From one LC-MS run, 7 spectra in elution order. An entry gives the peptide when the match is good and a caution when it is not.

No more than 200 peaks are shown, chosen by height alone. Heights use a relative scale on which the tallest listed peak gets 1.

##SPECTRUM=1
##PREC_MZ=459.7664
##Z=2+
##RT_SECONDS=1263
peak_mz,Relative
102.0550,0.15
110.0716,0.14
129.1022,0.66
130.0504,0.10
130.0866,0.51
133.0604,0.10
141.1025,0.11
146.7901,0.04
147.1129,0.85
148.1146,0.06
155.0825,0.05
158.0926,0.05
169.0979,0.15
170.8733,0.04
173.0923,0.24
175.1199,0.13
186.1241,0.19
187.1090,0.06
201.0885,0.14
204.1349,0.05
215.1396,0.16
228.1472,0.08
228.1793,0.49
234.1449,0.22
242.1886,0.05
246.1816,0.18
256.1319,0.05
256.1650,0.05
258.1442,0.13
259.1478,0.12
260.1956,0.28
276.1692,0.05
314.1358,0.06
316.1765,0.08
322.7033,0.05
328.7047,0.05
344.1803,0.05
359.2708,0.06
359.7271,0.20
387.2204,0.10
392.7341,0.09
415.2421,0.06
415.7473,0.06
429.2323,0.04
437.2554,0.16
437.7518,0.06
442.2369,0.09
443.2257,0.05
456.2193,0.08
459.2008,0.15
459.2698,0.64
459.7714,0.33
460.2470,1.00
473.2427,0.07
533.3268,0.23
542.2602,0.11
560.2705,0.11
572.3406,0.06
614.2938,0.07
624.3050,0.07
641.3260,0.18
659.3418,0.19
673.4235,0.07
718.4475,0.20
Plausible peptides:
  AEK[Carbamidomethyl]SSVLK | probable
Fragment assignments:
y1	147.1129
y1-H2O	129.1022
y1-NH3	130.0866
parent^2	459.7714
y2	260.1956
a2	173.0923
y5	533.3268
y6^2	359.7271
y6	718.4475
b6	659.3418
b6-H2O	641.3260
y4-NH3^2	215.1396
E immonium	102.0550
int(SV-H2O)	169.0979
b2	201.0885
b5-H2O	542.2602
b5	560.2705
b4-NH3	456.2193
b4	473.2427
int(SV)	187.1090
y1+i	148.1146
y7-H2O^2+i	415.7473
y7-H2O^2	415.2421
y3	359.2708
y2-H2O	242.1886

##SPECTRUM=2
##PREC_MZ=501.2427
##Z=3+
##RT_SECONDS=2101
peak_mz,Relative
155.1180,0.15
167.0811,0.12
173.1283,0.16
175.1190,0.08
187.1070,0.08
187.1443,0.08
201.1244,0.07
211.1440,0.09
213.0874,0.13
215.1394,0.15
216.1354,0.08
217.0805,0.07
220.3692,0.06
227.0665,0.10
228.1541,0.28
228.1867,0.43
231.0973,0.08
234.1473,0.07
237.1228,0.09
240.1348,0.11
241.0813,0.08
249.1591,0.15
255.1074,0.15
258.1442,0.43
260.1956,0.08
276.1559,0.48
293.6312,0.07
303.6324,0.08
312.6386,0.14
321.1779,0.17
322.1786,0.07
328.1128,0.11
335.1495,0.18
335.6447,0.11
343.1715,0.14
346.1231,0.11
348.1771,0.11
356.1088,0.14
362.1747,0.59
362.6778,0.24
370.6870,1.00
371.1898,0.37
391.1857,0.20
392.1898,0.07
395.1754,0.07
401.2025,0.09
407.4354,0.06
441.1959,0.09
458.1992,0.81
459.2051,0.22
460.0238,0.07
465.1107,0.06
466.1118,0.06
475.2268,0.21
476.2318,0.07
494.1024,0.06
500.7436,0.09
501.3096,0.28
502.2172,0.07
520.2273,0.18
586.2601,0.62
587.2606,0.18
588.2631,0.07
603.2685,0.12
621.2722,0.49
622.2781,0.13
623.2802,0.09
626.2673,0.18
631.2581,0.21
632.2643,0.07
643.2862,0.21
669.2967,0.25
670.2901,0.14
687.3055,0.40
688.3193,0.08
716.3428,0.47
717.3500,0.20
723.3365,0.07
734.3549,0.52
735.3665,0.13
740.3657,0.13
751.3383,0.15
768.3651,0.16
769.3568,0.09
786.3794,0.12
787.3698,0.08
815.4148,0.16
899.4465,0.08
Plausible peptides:
  DRADQTVLT[Dehydrated]EDEK | unlikely
  DRADQT[Dehydrated]VLTEDEK | unlikely
Same sequence; the site is what is uncertain.
Fragment assignments (first sequence):
b4	458.1992
b5	586.2601
y2	276.1559
y6	716.3428
y2-H2O	258.1442
b6	687.3055
b6-H2O	669.2967
b4+i	459.2051
y6+i	717.3500
y3	391.1857
b6-H2O^2	335.1495
y4	520.2273
b5+i	587.2606
b7-H2O	768.3651
y7	815.4148
b2-NH3	255.1074
b3	343.1715
b6-NH3	670.2901
b7	786.3794
y5	603.2685
b6-NH3^2	335.6447
int(T[Dehydrated]ED)	328.1128
b7-NH3	769.3568
int(LT[Dehydrated]ED)	441.1959
b8	899.4465
y4-H2O	502.2172
y3+i	392.1898
b5^2	293.6312
b5+2i	588.2631

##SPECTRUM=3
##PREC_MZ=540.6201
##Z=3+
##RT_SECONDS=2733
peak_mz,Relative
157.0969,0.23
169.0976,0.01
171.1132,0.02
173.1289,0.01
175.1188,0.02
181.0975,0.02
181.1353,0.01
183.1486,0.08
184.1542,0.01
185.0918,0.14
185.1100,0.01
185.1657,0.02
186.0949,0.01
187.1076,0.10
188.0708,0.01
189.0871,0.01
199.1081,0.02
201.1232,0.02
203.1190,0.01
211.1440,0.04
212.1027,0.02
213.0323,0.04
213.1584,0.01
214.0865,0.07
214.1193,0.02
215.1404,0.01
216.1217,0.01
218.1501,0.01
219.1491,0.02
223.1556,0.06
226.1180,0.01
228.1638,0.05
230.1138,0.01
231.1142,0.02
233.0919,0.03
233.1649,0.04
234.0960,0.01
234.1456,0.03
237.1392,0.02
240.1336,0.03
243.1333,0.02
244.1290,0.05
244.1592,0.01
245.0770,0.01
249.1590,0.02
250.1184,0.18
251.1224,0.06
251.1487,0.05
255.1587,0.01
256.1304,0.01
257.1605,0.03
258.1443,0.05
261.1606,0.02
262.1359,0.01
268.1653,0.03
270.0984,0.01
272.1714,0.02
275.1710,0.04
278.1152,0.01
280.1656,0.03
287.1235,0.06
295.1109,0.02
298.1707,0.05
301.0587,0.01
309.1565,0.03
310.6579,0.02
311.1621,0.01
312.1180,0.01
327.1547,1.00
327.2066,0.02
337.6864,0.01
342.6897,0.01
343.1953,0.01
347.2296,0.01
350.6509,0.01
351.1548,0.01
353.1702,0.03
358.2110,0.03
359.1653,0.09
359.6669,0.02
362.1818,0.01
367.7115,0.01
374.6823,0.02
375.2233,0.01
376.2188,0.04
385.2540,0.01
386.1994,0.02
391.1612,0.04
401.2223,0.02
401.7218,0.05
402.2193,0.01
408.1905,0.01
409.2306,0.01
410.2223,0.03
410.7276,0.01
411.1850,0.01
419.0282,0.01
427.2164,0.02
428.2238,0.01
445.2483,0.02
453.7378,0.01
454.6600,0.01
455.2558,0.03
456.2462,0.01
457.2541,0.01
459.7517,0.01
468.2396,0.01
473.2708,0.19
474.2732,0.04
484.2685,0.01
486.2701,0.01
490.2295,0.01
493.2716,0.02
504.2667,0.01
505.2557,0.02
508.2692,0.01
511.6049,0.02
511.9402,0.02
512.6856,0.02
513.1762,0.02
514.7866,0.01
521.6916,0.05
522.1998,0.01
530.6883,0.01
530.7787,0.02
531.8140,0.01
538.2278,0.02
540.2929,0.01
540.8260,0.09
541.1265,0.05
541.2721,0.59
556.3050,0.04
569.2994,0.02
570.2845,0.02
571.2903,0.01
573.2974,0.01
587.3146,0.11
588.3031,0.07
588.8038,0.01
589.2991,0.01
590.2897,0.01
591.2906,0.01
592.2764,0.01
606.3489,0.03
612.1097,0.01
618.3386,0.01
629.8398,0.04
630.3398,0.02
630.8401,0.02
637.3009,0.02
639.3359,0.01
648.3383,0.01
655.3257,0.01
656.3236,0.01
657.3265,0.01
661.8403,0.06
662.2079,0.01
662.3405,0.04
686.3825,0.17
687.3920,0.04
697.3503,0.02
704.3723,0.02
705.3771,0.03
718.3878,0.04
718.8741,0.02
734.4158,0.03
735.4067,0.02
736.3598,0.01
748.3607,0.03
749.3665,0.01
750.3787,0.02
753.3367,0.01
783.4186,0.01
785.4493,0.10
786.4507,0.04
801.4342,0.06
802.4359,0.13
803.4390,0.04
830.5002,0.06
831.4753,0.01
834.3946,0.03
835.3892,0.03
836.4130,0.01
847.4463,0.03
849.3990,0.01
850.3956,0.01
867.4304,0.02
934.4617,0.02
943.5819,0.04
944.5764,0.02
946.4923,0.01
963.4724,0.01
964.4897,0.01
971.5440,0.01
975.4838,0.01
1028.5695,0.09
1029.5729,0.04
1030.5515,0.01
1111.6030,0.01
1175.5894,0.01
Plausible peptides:
  SPLFM[Oxidation]GK[Carboxymethyl]VVNPTQK | likely
Fragment assignments:
a2	157.0969
y4	473.2708
y6	686.3825
b2	185.0918
y5	587.3146
y7	785.4493
y9	1028.5695
y10^2	588.3031
y11^2	661.8403
y2-NH3	258.1443
y11^2+i	662.3405
y7+i	786.4507
y2	275.1710
y4+i	474.2732
y11-CH4SO^2	629.8398
y10-CH4SO^2	556.3050
y6+i	687.3920
y9+i	1029.5729
y12^2	718.3878
y3	376.2188
int(M[Oxidation]GK[Carboxymethyl])	391.1612
y4-H2O	455.2558
b3-H2O	280.1656
y2-H2O	257.1605
y3-H2O	358.2110
y13^3+i	511.9402
y5-NH3	570.2845
y13^3	511.6049
b8	934.4617
int(FM[Oxidation]GK[Carboxymethyl])	538.2278
y4^2	237.1392
y11-CH4SO^2+2i	630.8401
y11-CH4SO^2+i	630.3398
y5-H2O	569.2994
b4	445.2483
y4-NH3	456.2462
y10^2+i	588.8038
b5	592.2764
y10-CH4SO	1111.6030
int(M[Oxidation]GK[Carboxymethyl]V)	490.2295
y5-NH3+i	571.2903
y8	971.5440
int(GK[Carboxymethyl]V)	343.1953
b9-H2O^2	508.2692
y9^2	514.7866
b2+i	186.0949
y4-NH3+i	457.2541

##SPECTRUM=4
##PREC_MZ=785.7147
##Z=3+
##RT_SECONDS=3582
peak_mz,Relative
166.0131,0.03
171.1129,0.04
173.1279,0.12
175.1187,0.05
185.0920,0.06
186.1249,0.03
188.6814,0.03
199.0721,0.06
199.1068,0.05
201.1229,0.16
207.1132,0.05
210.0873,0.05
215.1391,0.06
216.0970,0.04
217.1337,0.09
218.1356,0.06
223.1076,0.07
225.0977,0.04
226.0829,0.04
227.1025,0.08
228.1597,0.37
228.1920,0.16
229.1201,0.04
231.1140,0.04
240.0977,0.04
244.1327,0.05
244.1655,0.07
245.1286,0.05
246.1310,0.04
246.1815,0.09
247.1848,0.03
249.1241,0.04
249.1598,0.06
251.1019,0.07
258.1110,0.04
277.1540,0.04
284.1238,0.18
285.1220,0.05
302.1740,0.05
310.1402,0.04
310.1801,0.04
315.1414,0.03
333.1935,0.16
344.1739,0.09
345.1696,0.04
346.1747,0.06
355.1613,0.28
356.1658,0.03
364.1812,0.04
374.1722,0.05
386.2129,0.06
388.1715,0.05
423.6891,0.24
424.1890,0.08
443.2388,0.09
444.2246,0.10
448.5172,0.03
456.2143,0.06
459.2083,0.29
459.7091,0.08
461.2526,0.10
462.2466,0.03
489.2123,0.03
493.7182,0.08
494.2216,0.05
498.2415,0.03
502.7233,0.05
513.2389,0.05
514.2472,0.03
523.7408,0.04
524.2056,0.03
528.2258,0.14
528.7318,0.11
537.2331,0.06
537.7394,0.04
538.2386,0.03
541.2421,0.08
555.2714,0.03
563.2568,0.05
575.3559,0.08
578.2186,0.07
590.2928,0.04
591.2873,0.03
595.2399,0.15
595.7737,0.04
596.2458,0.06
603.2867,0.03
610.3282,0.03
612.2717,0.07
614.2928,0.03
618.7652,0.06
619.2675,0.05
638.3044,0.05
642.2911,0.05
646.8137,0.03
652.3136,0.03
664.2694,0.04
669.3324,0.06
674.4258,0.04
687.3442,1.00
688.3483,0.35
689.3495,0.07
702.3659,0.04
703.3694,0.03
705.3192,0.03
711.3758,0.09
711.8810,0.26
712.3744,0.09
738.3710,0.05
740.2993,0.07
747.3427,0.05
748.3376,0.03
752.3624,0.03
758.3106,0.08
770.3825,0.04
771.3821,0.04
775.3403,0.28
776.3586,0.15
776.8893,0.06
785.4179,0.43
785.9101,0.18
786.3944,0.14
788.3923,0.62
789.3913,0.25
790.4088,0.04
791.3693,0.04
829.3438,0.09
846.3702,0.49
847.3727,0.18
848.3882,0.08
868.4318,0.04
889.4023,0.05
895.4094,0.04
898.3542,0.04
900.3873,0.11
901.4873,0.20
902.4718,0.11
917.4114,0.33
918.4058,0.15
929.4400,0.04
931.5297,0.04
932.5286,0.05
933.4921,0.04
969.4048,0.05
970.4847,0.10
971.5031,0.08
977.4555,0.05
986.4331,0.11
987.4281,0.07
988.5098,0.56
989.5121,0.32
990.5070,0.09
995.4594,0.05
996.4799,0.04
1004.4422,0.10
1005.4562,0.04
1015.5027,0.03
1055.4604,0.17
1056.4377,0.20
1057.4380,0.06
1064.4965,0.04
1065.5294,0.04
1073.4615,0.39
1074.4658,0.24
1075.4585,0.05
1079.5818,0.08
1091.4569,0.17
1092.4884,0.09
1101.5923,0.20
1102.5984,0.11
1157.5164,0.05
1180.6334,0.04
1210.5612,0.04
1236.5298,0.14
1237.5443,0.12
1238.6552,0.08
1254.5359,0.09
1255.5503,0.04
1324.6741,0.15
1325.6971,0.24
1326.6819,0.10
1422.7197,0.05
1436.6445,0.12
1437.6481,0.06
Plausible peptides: none found

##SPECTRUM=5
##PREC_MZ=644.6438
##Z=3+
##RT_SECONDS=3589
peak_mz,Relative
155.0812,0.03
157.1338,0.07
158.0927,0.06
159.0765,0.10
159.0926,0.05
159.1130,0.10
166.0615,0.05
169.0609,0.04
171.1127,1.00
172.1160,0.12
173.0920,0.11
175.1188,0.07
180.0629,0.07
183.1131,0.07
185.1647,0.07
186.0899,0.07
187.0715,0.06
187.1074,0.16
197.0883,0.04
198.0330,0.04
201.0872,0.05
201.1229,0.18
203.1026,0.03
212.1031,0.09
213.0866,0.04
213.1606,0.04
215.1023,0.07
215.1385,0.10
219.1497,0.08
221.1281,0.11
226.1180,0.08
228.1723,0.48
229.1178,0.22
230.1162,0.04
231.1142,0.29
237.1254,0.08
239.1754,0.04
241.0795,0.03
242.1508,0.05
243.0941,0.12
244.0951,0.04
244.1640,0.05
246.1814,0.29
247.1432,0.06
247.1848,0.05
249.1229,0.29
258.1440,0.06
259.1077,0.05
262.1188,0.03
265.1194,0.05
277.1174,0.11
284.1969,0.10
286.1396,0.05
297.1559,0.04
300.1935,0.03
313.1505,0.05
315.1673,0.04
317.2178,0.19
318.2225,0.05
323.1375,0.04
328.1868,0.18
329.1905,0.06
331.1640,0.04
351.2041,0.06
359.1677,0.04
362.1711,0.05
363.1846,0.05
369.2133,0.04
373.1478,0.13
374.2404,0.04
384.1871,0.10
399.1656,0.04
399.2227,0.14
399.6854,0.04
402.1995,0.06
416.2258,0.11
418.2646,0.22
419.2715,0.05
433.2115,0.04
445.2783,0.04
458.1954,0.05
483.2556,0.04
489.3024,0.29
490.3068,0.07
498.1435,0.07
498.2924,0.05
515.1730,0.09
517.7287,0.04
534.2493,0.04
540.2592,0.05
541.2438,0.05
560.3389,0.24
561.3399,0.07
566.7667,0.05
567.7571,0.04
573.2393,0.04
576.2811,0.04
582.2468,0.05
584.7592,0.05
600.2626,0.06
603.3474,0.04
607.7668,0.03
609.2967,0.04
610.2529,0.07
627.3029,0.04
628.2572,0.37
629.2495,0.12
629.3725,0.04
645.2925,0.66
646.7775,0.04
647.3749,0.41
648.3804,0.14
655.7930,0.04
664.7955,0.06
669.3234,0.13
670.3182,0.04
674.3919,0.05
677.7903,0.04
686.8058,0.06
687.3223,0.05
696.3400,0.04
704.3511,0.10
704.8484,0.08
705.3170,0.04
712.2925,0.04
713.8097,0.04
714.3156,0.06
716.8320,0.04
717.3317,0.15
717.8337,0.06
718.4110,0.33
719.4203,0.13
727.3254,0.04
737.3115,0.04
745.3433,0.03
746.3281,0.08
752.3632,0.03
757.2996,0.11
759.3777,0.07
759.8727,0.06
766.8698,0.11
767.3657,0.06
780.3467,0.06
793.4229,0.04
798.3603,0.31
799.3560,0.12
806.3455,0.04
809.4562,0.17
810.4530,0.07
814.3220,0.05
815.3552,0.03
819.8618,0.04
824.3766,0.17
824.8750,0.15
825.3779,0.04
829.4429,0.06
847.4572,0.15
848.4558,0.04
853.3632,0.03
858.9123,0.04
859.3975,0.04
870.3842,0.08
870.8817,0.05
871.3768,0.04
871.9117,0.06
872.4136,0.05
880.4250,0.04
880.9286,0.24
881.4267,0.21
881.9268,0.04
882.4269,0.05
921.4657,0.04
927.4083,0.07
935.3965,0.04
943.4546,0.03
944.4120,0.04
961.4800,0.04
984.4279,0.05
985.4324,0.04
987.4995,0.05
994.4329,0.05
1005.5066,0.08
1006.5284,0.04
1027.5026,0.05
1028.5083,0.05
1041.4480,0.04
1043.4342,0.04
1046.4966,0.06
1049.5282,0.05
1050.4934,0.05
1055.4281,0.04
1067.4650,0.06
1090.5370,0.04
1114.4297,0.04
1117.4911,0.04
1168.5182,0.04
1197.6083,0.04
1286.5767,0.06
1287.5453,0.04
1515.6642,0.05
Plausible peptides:
  AVLDVFEEGTEASAATAVK with an aluminium ion in place of three protons (+23.958 Da); the site is not settled | probable
Fragment assignments:
b2	171.1127
y2-H2O	228.1723
y7	647.3749
y8	718.4110
b7	798.3603
y5	489.3024
y2	246.1814
y6	560.3389
y4	418.2646
y3	317.2178
int(VLD)	328.1868
y4-NH3^2	201.1229
y9	847.4572
b4	399.2227
y7+i	648.3804
y8+i	719.4203
b2+i	172.1160
y3^2	159.1130
b3	284.1969
int(DVFE[Cation:Al])	515.1730
y11	1005.5066
y6+i	561.3399
y5+i	490.3068
b8	927.4083
int(VLD)+i	329.1905
y9-H2O	829.4429
b7-H2O	780.3467
b10-H2O	1067.4650
y11-H2O	987.4995
y4+i	419.2715
b9	984.4279
y2+i	247.1848
int(DVF)	362.1711
y3+i	318.2225
b5	498.2924
y13	1287.5453
b9+i	985.4324
y9+i	848.4558
int(AATA)	315.1673
int(SAAT)	331.1640
y3-NH3	300.1935

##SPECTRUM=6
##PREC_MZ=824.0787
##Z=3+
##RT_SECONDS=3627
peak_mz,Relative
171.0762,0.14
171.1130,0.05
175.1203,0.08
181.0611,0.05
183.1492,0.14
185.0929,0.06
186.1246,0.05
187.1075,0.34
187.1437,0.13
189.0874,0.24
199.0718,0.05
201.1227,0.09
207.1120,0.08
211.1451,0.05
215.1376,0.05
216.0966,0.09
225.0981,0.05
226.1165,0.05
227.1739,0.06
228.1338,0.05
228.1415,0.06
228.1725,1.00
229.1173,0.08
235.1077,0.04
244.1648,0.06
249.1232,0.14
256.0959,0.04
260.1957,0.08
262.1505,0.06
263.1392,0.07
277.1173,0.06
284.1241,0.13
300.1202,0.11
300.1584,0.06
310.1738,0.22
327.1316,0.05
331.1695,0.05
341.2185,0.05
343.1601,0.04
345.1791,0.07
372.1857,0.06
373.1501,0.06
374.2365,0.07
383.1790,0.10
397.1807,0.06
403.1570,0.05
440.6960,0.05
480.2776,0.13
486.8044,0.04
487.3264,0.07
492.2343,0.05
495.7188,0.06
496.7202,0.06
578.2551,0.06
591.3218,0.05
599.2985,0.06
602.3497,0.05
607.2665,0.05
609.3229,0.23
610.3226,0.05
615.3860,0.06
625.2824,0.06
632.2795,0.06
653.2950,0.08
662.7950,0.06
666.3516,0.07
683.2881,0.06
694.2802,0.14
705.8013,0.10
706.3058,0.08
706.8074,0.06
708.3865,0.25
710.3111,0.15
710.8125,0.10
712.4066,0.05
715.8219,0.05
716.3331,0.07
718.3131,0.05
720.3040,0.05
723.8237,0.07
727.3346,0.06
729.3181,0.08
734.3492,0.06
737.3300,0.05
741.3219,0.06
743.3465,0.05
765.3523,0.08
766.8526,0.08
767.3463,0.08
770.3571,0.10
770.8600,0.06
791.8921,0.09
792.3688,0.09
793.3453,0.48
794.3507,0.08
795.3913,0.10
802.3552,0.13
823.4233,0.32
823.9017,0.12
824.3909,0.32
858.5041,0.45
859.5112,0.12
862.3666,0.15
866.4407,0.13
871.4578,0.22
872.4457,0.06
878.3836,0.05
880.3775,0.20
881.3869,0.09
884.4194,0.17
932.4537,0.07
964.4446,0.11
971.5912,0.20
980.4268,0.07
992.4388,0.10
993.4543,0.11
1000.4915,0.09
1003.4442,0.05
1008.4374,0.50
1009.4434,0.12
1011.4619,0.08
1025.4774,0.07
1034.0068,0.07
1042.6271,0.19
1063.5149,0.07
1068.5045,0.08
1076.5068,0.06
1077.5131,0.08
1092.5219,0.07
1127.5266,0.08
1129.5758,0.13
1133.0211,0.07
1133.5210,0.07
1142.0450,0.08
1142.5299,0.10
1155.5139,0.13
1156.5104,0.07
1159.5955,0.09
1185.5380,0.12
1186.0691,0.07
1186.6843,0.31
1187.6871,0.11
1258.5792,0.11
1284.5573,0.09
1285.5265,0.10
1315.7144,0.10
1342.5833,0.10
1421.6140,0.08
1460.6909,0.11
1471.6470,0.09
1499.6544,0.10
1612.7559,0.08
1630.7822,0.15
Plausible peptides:
  DSGRDYVSQFEGSALGK[Carboxymethyl]QLNLK | likely
Fragment assignments:
b9	1008.4374
b7	793.3453
y7	858.5041
y11	1186.6843
b8	880.3775
y8	971.5912
y9	1042.6271
b8-H2O	862.3666
b6	694.2802
b10	1155.5139
b9+i	1009.4434
y7+i	859.5112
y11+i	1187.6871
b18^2	992.4388
b13-H2O^2	705.8013
b14	1499.6544
y12	1315.7144
b11	1284.5573
int(GSA)	216.0966
b8+i	881.3869
a14	1471.6470
b7+i	794.3507
b15	1612.7559
y2	260.1957
b13-H2O^2+i	706.3058
a7	765.3523
b10+i	1156.5104
y3	374.2365
y4	487.3264
b9-H2O^2	495.7188
b14-H2O^2	741.3219
y5	615.3860
y4^2	244.1648
b7^2	397.1807
int(GK[Carboxymethyl]Q)	372.1857
b13-H2O^2+2i	706.8074
b10^2	578.2551
b8^2	440.6960
int(LNL)	341.2185

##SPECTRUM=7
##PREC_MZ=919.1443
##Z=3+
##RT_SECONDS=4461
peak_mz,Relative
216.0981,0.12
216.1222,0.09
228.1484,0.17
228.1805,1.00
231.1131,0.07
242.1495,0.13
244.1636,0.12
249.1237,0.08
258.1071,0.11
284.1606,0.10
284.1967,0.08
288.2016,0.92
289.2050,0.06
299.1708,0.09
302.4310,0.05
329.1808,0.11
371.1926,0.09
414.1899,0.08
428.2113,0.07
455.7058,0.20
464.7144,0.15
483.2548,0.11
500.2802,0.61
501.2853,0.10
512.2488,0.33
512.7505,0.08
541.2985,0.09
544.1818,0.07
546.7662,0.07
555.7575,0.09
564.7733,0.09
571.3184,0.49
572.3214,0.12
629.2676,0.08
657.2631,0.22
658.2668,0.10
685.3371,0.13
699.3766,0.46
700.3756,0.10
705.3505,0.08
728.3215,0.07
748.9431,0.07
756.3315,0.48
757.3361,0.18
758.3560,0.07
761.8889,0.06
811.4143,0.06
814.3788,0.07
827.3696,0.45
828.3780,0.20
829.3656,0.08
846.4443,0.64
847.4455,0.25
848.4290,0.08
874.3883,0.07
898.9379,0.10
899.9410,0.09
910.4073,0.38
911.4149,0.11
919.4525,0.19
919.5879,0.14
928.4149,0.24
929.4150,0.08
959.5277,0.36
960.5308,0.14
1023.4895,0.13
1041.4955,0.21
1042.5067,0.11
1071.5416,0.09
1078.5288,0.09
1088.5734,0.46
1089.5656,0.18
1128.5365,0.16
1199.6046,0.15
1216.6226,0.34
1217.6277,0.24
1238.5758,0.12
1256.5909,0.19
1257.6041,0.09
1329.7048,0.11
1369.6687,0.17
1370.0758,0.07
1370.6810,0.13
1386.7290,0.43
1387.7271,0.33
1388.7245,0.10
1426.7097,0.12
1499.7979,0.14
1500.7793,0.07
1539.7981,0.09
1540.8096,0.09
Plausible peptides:
  H[Oxidation]QM[Oxidation]DLVATLSQLGLQELFQAPDLR | likely
Fragment assignments:
y2	288.2016
y7	846.4443
y4	500.2802
y5	571.3184
b6	756.3315
y9	1088.5734
y6	699.3766
b7	827.3696
y12	1386.7290
b8-H2O	910.4073
y8	959.5277
y10	1216.6226
b9-H2O^2	512.2488
y12+i	1387.7271
y7+i	847.4455
b8	928.4149
y10+i	1217.6277
b5	657.2631
b9	1041.4955
b7+i	828.3780
b8-H2O^2	455.7058
b11	1256.5909
b6+i	757.3361
b12	1369.6687
b10	1128.5365
y10-NH3	1199.6046
b8^2	464.7144
y8+i	960.5308
y13	1499.7979
b9-H2O	1023.4895
int(QL)	242.1495
b12^2	685.3371
b12+i	1370.6810
int(SQ)	216.0981
y5+i	572.3214
b11-H2O	1238.5758
b13	1426.7097
b8-H2O+i	911.4149
int(LSQ)	329.1808
int(QE)	258.1071
b9+i	1042.5067
y4-NH3	483.2548
y11	1329.7048
y12+2i	1388.7245
b5+i	658.2668
b16^2	898.9379
y6+i	700.3756
y4+i	501.2853
b10^2	564.7733
b14	1539.7981
int(LQE)	371.1926
b11+i	1257.6041
b10-H2O^2	555.7575
int(QLG)	299.1708
y9-NH3	1071.5416
b14+i	1540.8096
a5	629.2676
int(LVA)	284.1967
b9-H2O^2+i	512.7505
b7^2	414.1899
b8+i	929.4150
b13-NH3^2	705.3505
b4	544.1818
int(GLQE)	428.2113
b14-NH3^2	761.8889
y2+i	289.2050

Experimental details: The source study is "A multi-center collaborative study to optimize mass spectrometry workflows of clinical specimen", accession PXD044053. In terms of species, the sample is from Homo sapiens. The proteins underwent trypsin digestion. Peptide fragmentation: HCD.